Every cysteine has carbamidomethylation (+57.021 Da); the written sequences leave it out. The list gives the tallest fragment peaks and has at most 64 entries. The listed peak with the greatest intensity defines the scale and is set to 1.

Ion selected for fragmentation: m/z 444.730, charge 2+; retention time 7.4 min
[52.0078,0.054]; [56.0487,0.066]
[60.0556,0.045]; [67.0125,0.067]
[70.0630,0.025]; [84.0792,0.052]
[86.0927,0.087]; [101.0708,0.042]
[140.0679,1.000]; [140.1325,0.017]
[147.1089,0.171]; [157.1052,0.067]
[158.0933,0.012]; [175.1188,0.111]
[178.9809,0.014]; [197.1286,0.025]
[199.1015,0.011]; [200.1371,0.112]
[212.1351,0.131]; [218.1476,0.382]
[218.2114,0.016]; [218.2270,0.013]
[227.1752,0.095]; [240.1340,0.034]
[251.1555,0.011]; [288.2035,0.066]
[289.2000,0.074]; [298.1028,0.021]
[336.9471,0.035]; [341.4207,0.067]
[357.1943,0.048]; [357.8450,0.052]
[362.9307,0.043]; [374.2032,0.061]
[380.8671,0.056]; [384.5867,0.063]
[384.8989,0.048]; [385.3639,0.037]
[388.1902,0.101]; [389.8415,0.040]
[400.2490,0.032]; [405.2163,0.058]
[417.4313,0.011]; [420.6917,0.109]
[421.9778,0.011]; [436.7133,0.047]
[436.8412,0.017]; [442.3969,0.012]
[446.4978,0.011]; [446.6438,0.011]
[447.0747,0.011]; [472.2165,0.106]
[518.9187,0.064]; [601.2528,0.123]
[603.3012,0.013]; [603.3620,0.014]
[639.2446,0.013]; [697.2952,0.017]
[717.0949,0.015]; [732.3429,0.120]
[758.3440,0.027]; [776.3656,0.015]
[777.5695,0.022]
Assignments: 175.1188 = y1; 288.2035 = y2; 603.3012 = y5; 732.3429 = y6; 357.1943 = b3; 472.2165 = b4; 601.2528 = b5; 158.0933 = y1-NH3
Top candidate: READEIR
Reliability: strong
Monoisotopic mass: 887.4461 Da
Backbone bonds with an ion: 6 of 6
Protein: ATP synthase subunit H (atpH, I3R1C5)
Position in protein: 37-43
Neutral mass: 887.445 Da
Order not shown by the fragments: none

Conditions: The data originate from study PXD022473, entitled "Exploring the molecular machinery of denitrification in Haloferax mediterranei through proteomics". The biological source of the sample is Haloferax mediterranei ATCC 33500. Recorded for this sample: strain: R-4 (ATCC 33500); material: membrane fraction (detergent micelles); genotype: wild type; treatment: anaerobic with 50 mM nitrate (denitrifying); time: 6 days anaerobic incubation; medium: 20% salt water with 0.5% yeast extract; extract: Triton X-100 solubilised membrane proteins; method: reversed-phase peptide LC, positive ESI QTOF, Auto MS/MS. Enzymatic digestion was performed using trypsin. Fragmentation = CID.